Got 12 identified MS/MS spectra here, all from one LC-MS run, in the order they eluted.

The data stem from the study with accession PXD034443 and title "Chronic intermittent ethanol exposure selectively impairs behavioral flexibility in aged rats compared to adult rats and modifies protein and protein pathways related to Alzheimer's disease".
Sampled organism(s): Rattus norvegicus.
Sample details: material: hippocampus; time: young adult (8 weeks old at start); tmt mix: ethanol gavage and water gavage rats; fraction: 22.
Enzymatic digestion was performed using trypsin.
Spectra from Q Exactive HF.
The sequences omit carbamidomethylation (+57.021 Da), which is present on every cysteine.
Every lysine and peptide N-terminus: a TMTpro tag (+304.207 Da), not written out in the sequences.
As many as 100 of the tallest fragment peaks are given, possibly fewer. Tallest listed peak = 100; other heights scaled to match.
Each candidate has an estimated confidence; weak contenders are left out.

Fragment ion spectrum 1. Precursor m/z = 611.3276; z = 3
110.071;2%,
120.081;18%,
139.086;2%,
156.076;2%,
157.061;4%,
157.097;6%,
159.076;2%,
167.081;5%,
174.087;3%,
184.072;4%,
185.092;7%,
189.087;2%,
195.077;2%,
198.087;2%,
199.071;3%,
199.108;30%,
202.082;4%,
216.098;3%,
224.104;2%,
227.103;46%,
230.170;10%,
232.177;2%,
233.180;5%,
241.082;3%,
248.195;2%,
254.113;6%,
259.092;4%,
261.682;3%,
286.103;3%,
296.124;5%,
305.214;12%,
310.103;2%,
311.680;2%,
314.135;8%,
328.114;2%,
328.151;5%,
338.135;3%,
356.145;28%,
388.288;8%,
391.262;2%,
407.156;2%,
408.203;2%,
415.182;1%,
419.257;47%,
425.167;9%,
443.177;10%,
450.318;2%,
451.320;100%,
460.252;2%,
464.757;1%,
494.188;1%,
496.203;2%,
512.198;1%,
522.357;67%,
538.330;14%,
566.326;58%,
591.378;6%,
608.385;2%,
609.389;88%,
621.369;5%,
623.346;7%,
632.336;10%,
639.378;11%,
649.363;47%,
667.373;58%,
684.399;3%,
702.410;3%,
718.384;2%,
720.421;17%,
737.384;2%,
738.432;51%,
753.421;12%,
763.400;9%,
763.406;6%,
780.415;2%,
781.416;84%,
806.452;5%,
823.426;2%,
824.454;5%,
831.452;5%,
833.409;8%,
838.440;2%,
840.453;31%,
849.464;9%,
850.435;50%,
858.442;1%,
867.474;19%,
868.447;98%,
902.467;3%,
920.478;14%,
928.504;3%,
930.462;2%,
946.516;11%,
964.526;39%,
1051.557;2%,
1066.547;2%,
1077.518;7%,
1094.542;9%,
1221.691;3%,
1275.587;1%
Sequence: NFTNSPEESAK 99%
Peak assignments: 120.081 -> Imm-F; 157.097 -> SP-CO internal; 159.076 -> SA internal; 167.081 -> SP-H2O internal; 174.087 -> NS-CO internal; 184.072 -> NS-H2O internal; 185.092 -> SP internal; 198.087 -> TN-H2O internal; 199.108 -> PE-CO internal; 202.082 -> NS internal; 216.098 -> TN internal; 227.103 -> PE internal; 241.082 -> EE-H2O internal; 259.092 -> EE internal; 261.682 -> y2 2+; 296.124 -> SPE-H2O internal; 305.214 -> intact tag; 314.135 -> SPE internal; 338.135 -> PEE-H2O internal; 356.145 -> PEE internal; 391.262 -> a1; 419.257 -> b1; 443.177 -> SPEE internal; 451.320 -> y1; 522.357 -> y2; 538.330 -> a2; 566.326 -> b2; 591.378 -> y3-H2O; 609.389 -> y3; 639.378 -> a3; 649.363 -> b3-H2O; 667.373 -> b3; 720.421 -> y4-H2O; 738.432 -> y4; 753.421 -> a4; 763.406 -> b4-H2O; 781.416 -> b4; 840.453 -> a5; 849.464 -> y5-H2O; 850.435 -> b5-H2O; 867.474 -> y5; 868.447 -> b5; 946.516 -> y6-H2O; 964.526 -> y6; 1051.557 -> y7; 1066.547 -> a7; 1077.518 -> b7-NH3; 1094.542 -> b7

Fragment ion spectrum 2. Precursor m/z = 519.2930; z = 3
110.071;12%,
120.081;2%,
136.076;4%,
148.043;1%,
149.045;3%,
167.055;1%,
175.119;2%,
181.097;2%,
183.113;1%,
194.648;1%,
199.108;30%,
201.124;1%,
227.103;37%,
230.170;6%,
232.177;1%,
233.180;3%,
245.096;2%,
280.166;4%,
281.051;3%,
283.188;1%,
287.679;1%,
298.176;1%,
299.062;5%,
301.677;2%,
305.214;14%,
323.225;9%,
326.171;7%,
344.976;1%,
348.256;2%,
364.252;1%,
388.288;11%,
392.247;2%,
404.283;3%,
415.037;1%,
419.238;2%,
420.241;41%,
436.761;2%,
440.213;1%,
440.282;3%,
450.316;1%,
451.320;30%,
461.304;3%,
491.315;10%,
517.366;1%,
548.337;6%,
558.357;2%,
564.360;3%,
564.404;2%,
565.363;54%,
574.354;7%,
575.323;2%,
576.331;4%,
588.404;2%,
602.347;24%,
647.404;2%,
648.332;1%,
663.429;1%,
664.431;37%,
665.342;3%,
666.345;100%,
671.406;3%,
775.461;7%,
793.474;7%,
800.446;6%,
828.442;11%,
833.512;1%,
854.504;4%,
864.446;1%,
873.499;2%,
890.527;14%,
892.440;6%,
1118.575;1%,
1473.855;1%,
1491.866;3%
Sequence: DVM[+15.9949]PEVNK 99%
Peak assignments: 199.108 -> PE-CO internal; 227.103 -> PE internal; 245.096 -> M[+15.9949]P internal; 283.188 -> y2 2+; 305.214 -> intact tag; 326.171 -> PEV internal; 392.247 -> a1; 420.241 -> b1; 436.761 -> y5-H2O 2+; 440.213 -> PEVN internal; 451.320 -> y1; 491.315 -> a2; 548.337 -> y2-NH3; 565.363 -> y2; 602.347 -> b3-CH4SO; 647.404 -> y3-NH3; 648.332 -> b3-H2O; 664.431 -> y3; 666.345 -> b3; 775.461 -> y4-H2O; 793.474 -> y4; 828.442 -> b5-CH4SO; 864.446 -> a5; 873.499 -> y5-NH3; 890.527 -> y5; 892.440 -> b5

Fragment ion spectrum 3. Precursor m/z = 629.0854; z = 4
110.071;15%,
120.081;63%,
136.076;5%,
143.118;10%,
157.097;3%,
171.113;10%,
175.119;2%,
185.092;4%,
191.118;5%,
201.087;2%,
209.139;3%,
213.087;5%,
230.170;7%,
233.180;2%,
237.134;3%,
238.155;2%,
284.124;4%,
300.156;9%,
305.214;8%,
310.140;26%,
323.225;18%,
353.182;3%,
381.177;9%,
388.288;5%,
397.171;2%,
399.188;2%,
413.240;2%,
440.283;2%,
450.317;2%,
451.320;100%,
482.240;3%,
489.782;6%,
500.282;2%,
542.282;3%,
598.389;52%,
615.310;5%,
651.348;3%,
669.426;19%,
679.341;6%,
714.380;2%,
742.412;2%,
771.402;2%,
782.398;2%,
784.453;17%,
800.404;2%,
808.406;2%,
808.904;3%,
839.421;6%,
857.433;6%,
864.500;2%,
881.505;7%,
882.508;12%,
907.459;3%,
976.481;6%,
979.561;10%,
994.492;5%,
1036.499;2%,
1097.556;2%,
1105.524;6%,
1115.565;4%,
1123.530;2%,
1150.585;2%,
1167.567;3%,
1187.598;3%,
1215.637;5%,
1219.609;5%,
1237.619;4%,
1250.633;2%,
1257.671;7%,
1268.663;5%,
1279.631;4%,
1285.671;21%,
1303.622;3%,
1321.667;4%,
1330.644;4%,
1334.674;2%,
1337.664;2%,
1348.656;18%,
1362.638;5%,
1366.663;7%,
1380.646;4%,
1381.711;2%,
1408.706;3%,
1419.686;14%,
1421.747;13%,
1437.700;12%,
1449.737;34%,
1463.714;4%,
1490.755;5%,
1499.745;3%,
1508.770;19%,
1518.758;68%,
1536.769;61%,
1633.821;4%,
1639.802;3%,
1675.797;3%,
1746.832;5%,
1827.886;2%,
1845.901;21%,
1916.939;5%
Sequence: VAELEHGSSAYSPPDAFK 90%
Peak assignments: 110.071 -> Imm-H; 120.081 -> Imm-F; 136.076 -> Imm-Y; 284.124 -> PDA internal; 305.214 -> intact tag; 310.140 -> PPD internal; 381.177 -> PPDA internal; 397.171 -> SPPD internal; 451.320 -> y1; 489.782 -> y6 2+; 598.389 -> y2; 669.426 -> y3; 784.453 -> y4; 881.505 -> y5; 1257.671 -> a10; 1285.671 -> b10

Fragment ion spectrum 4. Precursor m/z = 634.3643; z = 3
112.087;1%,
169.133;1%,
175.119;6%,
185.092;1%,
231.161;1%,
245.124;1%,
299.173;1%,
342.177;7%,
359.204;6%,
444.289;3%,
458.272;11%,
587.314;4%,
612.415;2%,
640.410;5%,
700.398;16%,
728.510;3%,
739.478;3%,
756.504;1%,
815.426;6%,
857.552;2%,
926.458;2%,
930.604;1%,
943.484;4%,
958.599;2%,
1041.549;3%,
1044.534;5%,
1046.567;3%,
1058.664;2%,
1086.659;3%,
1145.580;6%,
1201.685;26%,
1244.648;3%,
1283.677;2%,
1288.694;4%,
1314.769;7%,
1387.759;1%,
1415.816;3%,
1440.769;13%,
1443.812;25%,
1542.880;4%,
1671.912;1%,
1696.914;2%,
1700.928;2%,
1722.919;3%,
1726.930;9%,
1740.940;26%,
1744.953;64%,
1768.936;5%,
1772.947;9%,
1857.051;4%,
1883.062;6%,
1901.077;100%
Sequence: RPVVTTQDLEVPSR 99%
Peak assignments: 112.087 -> Imm-R-NH3; 175.119 -> y1; 231.161 -> b1 2+; 245.124 -> y2-NH3; 342.177 -> y3-NH3; 359.204 -> y3; 458.272 -> y4; 587.314 -> y5; 640.410 -> b3-NH3; 700.398 -> y6; 728.510 -> a4; 739.478 -> b4-NH3; 756.504 -> b4; 815.426 -> y7; 857.552 -> b5; 926.458 -> y8-NH3; 930.604 -> a6; 943.484 -> y8; 958.599 -> b6; 1044.534 -> y9; 1058.664 -> a7; 1086.659 -> b7; 1145.580 -> y10; 1201.685 -> b8; 1244.648 -> y11; 1314.769 -> b9; 1415.816 -> a10; 1440.769 -> y13; 1443.812 -> b10; 1542.880 -> b11; 1901.077 -> precursor

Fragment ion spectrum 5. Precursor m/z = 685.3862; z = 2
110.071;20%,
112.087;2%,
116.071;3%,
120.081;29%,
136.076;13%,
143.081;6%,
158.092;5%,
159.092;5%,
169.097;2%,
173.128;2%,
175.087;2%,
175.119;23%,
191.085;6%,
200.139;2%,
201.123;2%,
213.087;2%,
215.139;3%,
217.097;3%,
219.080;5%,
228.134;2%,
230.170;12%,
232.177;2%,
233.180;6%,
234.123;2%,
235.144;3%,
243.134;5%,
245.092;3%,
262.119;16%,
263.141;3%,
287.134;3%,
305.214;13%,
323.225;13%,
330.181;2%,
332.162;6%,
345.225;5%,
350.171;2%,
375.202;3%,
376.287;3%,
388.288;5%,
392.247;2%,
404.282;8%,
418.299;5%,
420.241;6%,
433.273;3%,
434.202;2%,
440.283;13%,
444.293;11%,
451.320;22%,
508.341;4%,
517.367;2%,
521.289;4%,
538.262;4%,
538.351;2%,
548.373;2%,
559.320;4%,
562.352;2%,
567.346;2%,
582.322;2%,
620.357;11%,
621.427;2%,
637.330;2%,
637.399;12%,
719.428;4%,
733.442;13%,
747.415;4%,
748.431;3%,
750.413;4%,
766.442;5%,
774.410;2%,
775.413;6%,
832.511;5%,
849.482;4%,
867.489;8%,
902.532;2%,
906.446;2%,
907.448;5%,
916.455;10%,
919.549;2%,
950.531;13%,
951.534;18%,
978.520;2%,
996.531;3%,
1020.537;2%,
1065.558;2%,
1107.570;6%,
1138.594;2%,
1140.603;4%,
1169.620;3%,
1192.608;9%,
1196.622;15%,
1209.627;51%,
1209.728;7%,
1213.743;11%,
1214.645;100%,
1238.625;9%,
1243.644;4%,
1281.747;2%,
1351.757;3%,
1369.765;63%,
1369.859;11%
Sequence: DTVLVSFER 99%
Peak assignments: 112.087 -> Imm-R-NH3; 120.081 -> Imm-F; 158.092 -> y1-NH3; 175.119 -> y1; 287.134 -> y2-NH3; 305.214 -> intact tag; 392.247 -> a1; 420.241 -> b1; 434.202 -> y3-NH3; 521.289 -> b2; 538.262 -> y4; 620.357 -> b3; 637.330 -> y5; 733.442 -> b4; 750.413 -> y6; 832.511 -> b5; 849.482 -> y7; 919.549 -> b6; 950.531 -> y8; 1369.765 -> precursor

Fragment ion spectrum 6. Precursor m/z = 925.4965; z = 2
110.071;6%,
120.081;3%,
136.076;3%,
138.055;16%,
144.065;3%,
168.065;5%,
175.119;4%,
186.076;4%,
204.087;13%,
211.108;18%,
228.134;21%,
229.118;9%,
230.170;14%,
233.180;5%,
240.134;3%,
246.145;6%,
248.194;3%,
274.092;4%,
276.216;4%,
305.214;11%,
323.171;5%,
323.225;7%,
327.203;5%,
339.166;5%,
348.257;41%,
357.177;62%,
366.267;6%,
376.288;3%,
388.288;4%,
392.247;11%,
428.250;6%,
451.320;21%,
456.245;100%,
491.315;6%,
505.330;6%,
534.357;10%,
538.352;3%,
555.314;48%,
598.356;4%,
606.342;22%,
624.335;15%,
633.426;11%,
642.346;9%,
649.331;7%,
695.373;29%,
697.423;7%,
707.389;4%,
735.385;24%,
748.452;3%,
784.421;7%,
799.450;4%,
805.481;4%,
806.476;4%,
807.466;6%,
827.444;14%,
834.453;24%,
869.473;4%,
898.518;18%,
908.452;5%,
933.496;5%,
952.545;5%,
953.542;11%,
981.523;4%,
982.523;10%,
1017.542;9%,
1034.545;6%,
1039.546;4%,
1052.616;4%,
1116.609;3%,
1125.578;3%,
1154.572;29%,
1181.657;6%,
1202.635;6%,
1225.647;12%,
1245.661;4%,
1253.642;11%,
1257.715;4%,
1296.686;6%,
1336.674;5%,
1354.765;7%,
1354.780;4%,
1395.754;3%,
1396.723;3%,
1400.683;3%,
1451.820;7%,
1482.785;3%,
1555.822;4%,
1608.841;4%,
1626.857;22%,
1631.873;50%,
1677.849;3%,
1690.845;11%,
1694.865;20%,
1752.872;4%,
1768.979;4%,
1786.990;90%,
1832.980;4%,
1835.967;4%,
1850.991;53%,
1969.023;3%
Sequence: SVDEVFGDVM[+15.9949]K 90%
Peak assignments: 120.081 -> Imm-F; 305.214 -> intact tag; 392.247 -> b1; 451.320 -> y1; 491.315 -> b2; 534.357 -> y2-CH4SO; 598.356 -> y2; 606.342 -> b3; 633.426 -> y3-CH4SO; 697.423 -> y3; 707.389 -> a4; 735.385 -> b4; 748.452 -> y4-CH4SO; 834.453 -> b5; 869.473 -> y5; 952.545 -> y6-CH4SO; 981.523 -> b6

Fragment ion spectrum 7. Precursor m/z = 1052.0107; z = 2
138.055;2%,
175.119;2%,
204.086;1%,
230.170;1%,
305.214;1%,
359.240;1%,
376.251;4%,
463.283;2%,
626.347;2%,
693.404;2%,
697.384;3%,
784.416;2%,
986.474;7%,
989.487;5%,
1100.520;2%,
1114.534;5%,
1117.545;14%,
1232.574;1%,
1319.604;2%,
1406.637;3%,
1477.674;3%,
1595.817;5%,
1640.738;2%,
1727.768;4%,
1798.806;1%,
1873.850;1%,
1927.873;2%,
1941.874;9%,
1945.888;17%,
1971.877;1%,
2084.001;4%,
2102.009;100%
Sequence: ASYASSDQPSWMELAR 99%
Peak assignments: 175.119 -> y1; 305.214 -> intact tag; 359.240 -> y3; 376.251 -> b1; 463.283 -> b2; 626.347 -> b3; 697.384 -> b4; 784.416 -> b5; 986.474 -> b7; 989.487 -> y8; 1100.520 -> y9-NH3; 1114.534 -> b8; 1117.545 -> y9; 1232.574 -> y10; 1319.604 -> y11; 1406.637 -> y12; 1477.674 -> y13; 1640.738 -> y14; 1727.768 -> y15

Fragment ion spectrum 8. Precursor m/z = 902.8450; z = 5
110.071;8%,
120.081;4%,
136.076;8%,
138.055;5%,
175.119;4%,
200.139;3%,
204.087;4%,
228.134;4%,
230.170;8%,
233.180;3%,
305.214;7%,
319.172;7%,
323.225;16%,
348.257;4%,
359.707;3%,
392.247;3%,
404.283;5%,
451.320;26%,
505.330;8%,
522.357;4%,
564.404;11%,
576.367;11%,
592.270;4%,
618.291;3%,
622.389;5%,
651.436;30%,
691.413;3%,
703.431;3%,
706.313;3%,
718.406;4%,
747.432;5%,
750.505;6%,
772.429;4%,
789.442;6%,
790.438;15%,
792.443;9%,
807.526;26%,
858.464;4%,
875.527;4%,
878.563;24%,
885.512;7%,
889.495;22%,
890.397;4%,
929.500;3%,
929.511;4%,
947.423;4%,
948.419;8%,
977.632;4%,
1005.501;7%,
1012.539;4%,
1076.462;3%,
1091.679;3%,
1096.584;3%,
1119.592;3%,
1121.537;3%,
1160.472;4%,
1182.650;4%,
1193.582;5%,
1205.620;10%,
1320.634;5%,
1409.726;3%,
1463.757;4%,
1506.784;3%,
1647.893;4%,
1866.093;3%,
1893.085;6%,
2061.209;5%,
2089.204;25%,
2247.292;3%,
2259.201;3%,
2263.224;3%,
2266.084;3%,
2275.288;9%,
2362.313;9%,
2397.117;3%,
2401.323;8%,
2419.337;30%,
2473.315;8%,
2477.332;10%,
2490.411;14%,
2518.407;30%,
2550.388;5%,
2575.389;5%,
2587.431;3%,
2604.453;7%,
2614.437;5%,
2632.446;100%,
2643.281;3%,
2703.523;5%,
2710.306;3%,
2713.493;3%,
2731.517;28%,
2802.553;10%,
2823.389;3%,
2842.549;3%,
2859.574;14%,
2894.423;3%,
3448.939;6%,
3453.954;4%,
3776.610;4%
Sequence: AAEAAASAYYNPGNPHNVYMPTSQPPPPPYYPPEDK 90%
Peak assignments: 110.071 -> Imm-H; 136.076 -> Imm-Y; 305.214 -> intact tag; 348.257 -> a1; 451.320 -> y1; 718.406 -> b5; 789.442 -> b6; 792.443 -> y4; 858.464 -> b7-H2O; 889.495 -> y5; 929.500 -> b8-H2O; 1409.726 -> y9; 1506.784 -> y10; 2266.084 -> b19; 2397.117 -> b20

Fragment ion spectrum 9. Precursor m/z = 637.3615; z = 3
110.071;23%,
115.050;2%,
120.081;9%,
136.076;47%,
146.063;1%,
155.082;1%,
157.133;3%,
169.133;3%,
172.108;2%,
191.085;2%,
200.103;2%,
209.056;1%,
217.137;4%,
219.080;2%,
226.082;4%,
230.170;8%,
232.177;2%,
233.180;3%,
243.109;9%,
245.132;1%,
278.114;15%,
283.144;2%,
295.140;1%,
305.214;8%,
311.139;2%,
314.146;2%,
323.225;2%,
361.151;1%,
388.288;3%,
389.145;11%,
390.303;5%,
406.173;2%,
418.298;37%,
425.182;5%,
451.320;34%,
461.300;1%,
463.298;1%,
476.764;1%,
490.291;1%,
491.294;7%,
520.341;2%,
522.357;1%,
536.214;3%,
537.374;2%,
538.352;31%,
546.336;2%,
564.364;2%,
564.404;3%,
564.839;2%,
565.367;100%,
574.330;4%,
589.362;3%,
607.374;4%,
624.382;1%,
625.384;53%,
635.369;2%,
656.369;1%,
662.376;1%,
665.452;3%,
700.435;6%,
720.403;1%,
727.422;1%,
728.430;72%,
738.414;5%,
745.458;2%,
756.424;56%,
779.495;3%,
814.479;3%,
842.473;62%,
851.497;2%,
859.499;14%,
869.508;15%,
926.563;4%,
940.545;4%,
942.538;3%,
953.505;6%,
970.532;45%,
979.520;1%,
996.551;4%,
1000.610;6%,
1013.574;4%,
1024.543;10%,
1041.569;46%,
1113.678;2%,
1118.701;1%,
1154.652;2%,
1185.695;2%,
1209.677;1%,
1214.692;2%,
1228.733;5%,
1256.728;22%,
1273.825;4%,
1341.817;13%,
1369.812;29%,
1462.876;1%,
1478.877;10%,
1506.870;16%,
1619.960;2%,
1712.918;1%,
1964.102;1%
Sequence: IFYNQAIMSSK 99%
Peak assignments: 120.081 -> Imm-F; 136.076 -> Imm-Y; 172.108 -> QA-CO internal; 191.085 -> MS-CO internal; 200.103 -> QA internal; 217.137 -> IM-CO internal; 219.080 -> MS internal; 243.109 -> NQ internal; 245.132 -> IM internal; 278.114 -> YN internal; 283.144 -> FY-CO internal; 305.214 -> intact tag; 311.139 -> FY internal; 314.146 -> NQA internal; 390.303 -> a1; 406.173 -> YNQ internal; 418.298 -> b1; 425.182 -> FYN internal; 451.320 -> y1; 520.341 -> y2-H2O; 537.374 -> a2; 538.352 -> y2; 565.367 -> b2; 607.374 -> y3-H2O; 625.384 -> y3; 700.435 -> a3; 728.430 -> b3; 738.414 -> y4-H2O; 756.424 -> y4; 814.479 -> a4; 842.473 -> b4; 851.497 -> y5-H2O; 869.508 -> y5; 940.545 -> y6; 942.538 -> a5; 953.505 -> b5-NH3; 970.532 -> b5; 1013.574 -> a6; 1024.543 -> b6-NH3; 1041.569 -> b6; 1154.652 -> b7

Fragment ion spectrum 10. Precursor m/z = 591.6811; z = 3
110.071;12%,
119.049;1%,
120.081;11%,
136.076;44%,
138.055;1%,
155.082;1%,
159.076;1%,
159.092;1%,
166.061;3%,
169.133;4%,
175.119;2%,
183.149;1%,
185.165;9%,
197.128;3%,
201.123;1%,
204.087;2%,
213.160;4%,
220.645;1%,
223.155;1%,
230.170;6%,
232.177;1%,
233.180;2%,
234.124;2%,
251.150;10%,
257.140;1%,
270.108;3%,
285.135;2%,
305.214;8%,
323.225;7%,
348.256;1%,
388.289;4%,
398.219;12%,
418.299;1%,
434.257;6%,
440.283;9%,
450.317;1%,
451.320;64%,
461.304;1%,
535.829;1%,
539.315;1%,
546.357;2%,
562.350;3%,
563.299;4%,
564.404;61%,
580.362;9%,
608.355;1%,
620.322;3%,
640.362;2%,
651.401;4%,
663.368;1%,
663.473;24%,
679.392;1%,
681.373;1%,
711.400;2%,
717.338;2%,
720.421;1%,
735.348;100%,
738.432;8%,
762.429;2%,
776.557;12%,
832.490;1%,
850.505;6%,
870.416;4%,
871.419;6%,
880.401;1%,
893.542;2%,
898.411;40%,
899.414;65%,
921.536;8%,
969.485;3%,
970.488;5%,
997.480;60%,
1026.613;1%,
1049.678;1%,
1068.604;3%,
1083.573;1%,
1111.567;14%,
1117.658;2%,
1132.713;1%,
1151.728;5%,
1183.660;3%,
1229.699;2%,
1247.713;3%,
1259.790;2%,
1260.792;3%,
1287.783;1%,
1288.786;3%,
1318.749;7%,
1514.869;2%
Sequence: EEGDYVLVLK 99%
Peak assignments: 136.076 -> Imm-Y; 185.165 -> VL-CO internal; 213.160 -> VL internal; 305.214 -> intact tag; 434.257 -> b1; 451.320 -> y1; 563.299 -> b2; 564.404 -> y2; 620.322 -> b3; 663.473 -> y3; 717.338 -> b4-H2O; 735.348 -> b4; 776.557 -> y4; 870.416 -> a5; 880.401 -> b5-H2O; 898.411 -> b5; 969.485 -> a6; 997.480 -> b6

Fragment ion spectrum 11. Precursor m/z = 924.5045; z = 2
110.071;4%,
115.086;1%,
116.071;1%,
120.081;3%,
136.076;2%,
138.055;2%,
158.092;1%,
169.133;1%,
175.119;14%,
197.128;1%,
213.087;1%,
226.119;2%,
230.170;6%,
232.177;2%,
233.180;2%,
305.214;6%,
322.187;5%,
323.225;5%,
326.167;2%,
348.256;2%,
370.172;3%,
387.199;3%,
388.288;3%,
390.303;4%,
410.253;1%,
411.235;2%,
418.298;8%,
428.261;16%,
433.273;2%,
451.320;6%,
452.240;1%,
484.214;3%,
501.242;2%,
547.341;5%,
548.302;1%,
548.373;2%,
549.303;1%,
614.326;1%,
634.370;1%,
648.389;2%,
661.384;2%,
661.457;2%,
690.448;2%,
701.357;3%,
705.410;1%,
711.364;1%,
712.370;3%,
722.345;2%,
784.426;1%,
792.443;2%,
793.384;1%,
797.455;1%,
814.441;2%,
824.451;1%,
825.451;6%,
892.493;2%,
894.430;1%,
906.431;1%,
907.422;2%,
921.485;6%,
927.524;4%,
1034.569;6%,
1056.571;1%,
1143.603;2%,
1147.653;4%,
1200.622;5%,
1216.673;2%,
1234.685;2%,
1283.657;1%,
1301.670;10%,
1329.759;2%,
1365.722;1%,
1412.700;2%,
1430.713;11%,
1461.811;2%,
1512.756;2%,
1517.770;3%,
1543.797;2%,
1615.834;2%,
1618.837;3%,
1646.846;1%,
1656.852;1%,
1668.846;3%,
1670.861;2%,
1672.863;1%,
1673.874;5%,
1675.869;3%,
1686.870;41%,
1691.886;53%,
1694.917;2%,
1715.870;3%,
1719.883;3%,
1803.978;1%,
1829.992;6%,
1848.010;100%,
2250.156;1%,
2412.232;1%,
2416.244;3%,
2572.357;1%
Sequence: LETGSELLSLNPDR 99%
Peak assignments: 158.092 -> y1-NH3; 175.119 -> y1; 305.214 -> intact tag; 370.172 -> y3-NH3; 387.199 -> y3; 390.303 -> a1; 418.298 -> b1; 484.214 -> y4-NH3; 501.242 -> y4; 547.341 -> b2; 614.326 -> y5; 648.389 -> b3; 701.357 -> y6; 705.410 -> b4; 792.443 -> b5; 814.441 -> y7; 921.485 -> b6; 927.524 -> y8; 1034.569 -> b7; 1056.571 -> y9; 1143.603 -> y10; 1147.653 -> b8; 1200.622 -> y11; 1216.673 -> b9-H2O; 1234.685 -> b9; 1283.657 -> y12-H2O; 1301.670 -> y12; 1329.759 -> b10-H2O; 1412.700 -> y13-H2O; 1430.713 -> y13; 1461.811 -> b11; 1656.852 -> b13-NH3; 1848.010 -> precursor

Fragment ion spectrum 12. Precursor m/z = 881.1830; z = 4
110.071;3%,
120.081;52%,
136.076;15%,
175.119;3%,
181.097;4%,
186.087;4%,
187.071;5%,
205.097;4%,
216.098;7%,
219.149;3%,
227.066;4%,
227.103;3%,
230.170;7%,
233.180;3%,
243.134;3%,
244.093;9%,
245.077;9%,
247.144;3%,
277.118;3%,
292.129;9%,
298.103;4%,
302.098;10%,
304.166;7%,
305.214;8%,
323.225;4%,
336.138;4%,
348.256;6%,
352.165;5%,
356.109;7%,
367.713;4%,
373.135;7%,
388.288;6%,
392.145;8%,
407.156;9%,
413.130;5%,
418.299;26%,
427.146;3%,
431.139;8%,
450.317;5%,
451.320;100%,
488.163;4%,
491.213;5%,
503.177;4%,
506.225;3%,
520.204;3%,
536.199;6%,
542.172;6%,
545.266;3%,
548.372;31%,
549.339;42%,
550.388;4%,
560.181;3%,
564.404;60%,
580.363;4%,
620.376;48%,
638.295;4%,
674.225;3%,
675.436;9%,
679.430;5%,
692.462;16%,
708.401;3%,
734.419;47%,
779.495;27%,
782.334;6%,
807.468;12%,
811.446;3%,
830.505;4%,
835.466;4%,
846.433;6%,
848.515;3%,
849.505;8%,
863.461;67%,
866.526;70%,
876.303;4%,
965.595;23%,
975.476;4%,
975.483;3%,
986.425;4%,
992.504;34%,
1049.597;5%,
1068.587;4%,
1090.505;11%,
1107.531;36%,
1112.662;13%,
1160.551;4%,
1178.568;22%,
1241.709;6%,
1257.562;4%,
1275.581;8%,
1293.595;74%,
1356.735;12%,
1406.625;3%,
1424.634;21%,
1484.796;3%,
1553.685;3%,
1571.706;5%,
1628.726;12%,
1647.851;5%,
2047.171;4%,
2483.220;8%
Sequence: LMANEEDADMFGFVYQDEFVSSQLK 99%
Peak assignments: 120.081 -> Imm-F; 136.076 -> Imm-Y; 186.087 -> AN internal; 187.071 -> DA internal; 205.097 -> FG internal; 216.098 -> SQ internal; 219.149 -> FV-CO internal; 227.066 -> ED-H2O internal; 244.093 -> NE internal; 245.077 -> ED internal; 247.144 -> FV internal; 277.118 -> EF internal; 292.129 -> YQ internal; 302.098 -> DAD internal; 304.166 -> GFV internal; 305.214 -> intact tag; 336.138 -> MFG internal; 352.165 -> FGF internal; 373.135 -> NEE internal; 392.145 -> DEF internal; 407.156 -> YQD internal; 418.299 -> b1; 431.139 -> EDAD internal; 451.320 -> y1; 488.163 -> NEED internal; 491.213 -> DEFV internal; 506.225 -> VYQD internal; 520.204 -> QDEF internal; 536.199 -> YQDE internal; 549.339 -> b2; 564.404 -> y2; 620.376 -> b3; 675.436 -> y3-NH3; 692.462 -> y3; 734.419 -> b4; 779.495 -> y4; 835.466 -> a5; 846.433 -> b5-NH3; 848.515 -> y5-H2O; 849.505 -> y5-NH3; 863.461 -> b5; 866.526 -> y5; 965.595 -> y6; 975.476 -> b6-NH3; 992.504 -> b6; 1090.505 -> b7-NH3; 1107.531 -> b7; 1112.662 -> y7; 1160.551 -> b8-H2O; 1178.568 -> b8; 1241.709 -> y8; 1275.581 -> b9-H2O; 1293.595 -> b9; 1356.735 -> y9; 1406.625 -> b10-H2O; 1424.634 -> b10; 1484.796 -> y10; 1553.685 -> b11-H2O; 1571.706 -> b11; 1628.726 -> b12; 1647.851 -> y11